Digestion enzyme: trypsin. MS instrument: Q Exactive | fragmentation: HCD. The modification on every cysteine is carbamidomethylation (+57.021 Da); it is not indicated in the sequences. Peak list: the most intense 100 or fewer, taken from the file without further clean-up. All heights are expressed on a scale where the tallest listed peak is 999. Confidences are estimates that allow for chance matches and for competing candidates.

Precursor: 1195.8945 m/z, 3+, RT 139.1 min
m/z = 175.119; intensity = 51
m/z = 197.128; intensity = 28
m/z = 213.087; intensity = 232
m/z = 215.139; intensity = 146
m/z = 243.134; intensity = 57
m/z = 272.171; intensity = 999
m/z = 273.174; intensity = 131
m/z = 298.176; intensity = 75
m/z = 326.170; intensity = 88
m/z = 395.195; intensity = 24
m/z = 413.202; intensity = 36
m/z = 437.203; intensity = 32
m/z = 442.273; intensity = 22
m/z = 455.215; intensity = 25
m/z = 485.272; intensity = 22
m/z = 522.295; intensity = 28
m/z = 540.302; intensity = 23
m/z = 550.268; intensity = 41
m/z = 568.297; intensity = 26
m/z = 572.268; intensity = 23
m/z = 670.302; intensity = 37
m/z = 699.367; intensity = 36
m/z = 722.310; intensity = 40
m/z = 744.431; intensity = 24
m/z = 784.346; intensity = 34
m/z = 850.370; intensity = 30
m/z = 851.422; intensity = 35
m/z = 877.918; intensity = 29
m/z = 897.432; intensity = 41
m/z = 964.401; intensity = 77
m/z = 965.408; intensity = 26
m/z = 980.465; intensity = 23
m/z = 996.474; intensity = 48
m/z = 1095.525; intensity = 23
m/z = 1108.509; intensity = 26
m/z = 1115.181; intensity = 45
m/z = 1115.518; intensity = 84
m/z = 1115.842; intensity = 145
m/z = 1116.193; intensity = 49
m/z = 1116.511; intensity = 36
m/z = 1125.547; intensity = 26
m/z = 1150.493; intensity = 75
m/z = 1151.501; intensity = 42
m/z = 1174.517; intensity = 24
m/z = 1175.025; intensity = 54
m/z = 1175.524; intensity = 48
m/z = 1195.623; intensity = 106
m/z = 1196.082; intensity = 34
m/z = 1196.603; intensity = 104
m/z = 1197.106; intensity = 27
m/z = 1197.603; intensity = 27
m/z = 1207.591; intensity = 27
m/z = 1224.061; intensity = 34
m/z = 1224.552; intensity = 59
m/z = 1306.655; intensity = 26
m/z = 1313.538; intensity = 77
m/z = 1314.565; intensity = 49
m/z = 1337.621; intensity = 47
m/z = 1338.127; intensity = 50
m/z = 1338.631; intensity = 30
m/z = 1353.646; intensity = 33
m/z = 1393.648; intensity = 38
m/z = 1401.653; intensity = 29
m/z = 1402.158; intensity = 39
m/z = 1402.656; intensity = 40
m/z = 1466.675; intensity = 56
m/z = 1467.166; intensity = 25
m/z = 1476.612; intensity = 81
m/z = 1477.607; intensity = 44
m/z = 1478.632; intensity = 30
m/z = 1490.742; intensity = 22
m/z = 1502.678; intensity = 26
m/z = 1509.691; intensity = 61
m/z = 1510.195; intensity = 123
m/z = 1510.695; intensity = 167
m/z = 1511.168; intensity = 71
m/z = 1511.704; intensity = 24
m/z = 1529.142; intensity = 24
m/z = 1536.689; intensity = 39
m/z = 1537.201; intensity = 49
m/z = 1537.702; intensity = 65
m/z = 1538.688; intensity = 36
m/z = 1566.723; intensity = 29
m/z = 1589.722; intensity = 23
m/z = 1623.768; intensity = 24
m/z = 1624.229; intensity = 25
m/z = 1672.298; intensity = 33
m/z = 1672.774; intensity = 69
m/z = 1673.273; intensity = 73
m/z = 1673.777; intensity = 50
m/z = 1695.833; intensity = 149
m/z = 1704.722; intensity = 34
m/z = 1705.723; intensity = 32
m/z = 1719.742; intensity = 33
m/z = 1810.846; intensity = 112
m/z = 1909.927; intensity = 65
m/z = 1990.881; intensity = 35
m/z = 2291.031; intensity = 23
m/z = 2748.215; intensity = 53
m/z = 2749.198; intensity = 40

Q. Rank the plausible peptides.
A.
- ELPDISEQNLVEEVSAKDIYYWNQGDYDPR: confident

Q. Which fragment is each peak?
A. y2 at 272.17; PD internal at 213.09; b26-NH3 2+ 13C at 1510.70; a2 at 215.14; y2 13C at 273.17; b26-NH3 2+ at 1510.20; LPD internal at 326.17; y28 3+ 13C at 1115.52; y11 at 1476.61; y10 at 1313.54; y8 at 964.40; y9 at 1150.49; y25 2+ at 1509.69; y20 2+ 13C at 1224.55; b2 at 243.13; y19 2+ 13C at 1175.03; y1 at 175.12; y22 2+ 13C at 1338.13; y19 2+ 13C2 at 1175.52; y22 2+ at 1337.62; y28 3+ at 1115.18; y11 13C at 1477.61; y9 13C at 1151.50; y4 at 550.27; y23 2+ 13C2 at 1402.66; y6 at 722.31; y23 2+ 13C at 1402.16; PDISEQ internal at 670.30; PDIS internal at 413.20; y16 at 1990.88; y13 at 1704.72; y20 2+ at 1224.06; y28 2+ at 1672.30; y13 13C at 1705.72; b4-H2O at 437.20; y7 at 850.37; y22 2+ 13C2 at 1338.63; y23 2+ at 1401.65; y8 13C at 965.41; b5 at 568.30; b4 at 455.22; y27 2+ at 1623.77; y19 2+ at 1174.52; a5 at 540.30; y12 at 1589.72